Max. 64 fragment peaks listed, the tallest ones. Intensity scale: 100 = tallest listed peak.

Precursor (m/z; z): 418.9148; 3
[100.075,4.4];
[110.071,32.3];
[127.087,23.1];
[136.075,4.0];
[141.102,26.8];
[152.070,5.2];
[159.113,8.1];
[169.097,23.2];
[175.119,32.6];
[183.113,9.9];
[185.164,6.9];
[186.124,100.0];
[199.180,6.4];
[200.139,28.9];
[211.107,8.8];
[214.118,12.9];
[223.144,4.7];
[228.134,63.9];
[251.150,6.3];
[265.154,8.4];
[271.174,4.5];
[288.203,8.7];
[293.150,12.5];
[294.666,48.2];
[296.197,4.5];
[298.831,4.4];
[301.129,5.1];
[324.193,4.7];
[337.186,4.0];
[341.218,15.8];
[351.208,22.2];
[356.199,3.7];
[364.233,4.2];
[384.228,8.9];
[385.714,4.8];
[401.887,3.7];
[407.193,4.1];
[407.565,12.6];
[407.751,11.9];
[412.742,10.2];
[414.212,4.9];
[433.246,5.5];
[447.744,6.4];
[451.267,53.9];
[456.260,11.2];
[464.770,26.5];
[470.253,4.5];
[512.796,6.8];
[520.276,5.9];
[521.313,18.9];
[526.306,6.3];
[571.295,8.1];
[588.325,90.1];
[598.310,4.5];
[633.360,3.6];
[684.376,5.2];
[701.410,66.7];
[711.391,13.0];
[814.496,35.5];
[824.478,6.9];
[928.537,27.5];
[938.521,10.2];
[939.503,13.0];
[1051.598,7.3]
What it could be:
- NVLNLLHYLR, very high
PTMs: none
Formula: C58H95N17O14
Calculated mass: 1253.7244 Da
Precursor mass error: -1.5 ppm
Explained intensity: 71%
Cleavages seen: 8 of 9
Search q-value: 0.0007
Neutral mass: 1253.723 Da
Identified fragments:
  186.124 a(2)+
  588.325 y(4)+
  701.410 y(5)+
  228.134 int(LN)
  451.267 y(3)+
  294.666 y(4)++
  814.496 y(6)+
  175.119 y(1)+
  110.071 imm H
  200.139 int(LN-CO)
  928.537 y(7)+
  464.770 y(7)++
  351.208 y(5)++
  521.313 y(8)++
  341.218 int(LNL)
  214.118 b(2)+
  407.751 y(6)++
  456.260 y(7)-NH3++
  288.203 y(2)+
  571.295 y(4)-NH3+
  512.796 y(8)-NH3++
  251.150 int(LH)
  301.129 int(HY)
  414.212 int(LHY)
  271.174 y(2)-NH3+
  364.233 int(LLH)
  136.075 imm Y

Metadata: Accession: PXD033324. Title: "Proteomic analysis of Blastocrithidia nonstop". Proteomic analysis of the trypanosomatid Blastocrithidia nonstop (strain p57), which uses an unusual genetic code, was carried out to confirm that in-frame stop codons are translated. there are no comparison groups. Protein digestion was performed with trypsin. MS instrument: LTQ Orbitrap Elite | fragmentation: HCD.